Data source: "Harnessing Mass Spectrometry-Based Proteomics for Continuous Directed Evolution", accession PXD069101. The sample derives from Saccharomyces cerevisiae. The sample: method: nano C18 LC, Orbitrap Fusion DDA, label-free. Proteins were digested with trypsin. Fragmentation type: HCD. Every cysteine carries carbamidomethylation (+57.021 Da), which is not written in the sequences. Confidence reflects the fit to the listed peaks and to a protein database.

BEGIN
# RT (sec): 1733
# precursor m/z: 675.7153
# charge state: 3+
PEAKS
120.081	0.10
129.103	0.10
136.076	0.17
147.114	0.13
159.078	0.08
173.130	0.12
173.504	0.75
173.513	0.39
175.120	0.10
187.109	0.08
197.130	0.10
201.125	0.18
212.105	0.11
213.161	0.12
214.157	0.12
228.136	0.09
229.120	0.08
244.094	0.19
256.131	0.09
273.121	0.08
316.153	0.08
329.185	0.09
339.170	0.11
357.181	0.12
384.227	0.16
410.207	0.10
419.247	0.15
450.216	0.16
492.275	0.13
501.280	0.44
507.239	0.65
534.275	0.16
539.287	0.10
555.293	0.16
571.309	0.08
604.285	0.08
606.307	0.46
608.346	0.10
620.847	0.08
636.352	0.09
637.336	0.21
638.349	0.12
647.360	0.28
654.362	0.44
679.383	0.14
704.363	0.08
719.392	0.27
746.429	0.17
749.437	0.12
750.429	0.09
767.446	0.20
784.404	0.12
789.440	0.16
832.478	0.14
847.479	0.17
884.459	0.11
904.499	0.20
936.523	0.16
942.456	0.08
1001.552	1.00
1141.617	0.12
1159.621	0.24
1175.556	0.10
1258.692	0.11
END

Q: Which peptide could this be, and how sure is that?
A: QINAQVIVGTPGTVLDLMR (confidence 99%)

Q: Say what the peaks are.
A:
mz,ion
175.120,y1
419.247,y3
534.275,y4
647.360,y5
746.429,y6
847.479,y7
904.499,y8
1001.552,y9
501.280,y9^2+
1159.621,y11
1258.692,y12
555.293,b5
654.362,b6
767.446,b7
492.275,y9-H2O^2+
1141.617,y11-H2O
571.309,y11-H2O^2+
620.847,y12-H2O^2+
339.170,b3-NH3
410.207,b4-NH3
636.352,b6-H2O
637.336,b6-NH3
749.437,b7-H2O
214.157,a2
159.078,int GT
173.130,int TV-CO
201.125,int TV
213.161,int VI
228.136,int IN
229.120,int LD
256.131,int GTP
357.181,int TPGT

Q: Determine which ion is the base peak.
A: m/z 1001.552 = y9; the last 9 residues (PGTVLDLMR), charge 1+.

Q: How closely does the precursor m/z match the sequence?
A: Compared with the calculated m/z (675.7102), the error amounts to +7.5 ppm.

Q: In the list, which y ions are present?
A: y1, y3, y4, y5, y6, y7, y8, y9, y11 and y12.